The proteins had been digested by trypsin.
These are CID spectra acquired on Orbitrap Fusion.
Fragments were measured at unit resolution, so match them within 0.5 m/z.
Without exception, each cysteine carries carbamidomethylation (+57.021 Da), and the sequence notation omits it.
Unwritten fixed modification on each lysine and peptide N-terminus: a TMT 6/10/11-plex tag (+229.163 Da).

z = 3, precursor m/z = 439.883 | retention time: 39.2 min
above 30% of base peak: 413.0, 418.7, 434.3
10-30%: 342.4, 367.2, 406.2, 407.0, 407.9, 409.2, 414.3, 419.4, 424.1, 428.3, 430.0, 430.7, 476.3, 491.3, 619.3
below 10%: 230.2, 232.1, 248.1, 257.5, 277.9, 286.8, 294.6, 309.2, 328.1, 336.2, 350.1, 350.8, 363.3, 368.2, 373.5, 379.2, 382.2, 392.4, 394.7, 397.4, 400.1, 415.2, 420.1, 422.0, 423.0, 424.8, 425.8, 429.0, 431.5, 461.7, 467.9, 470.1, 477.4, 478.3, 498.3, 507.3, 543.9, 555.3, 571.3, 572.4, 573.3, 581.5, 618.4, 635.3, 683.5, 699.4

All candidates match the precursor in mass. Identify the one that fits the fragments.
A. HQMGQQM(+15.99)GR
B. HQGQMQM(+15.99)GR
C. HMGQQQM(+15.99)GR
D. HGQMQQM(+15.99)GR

HMGQQQM(+15.99)GR, listed as C.

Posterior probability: 0.95
Ions assigned: y2 +GR (232.1), y3 +M(+15.99) (379.2), y4 +Q (507.3), y5 +Q (635.3), y8++ +MGQ (476.3), b1 +H (367.2), b2 +M (498.3), b3 +G (555.3), b4 +Q (683.5), b4++ (342.4), b5++ +Q (406.2), precursor-H2O+++ (434.3), b1 13C (368.2)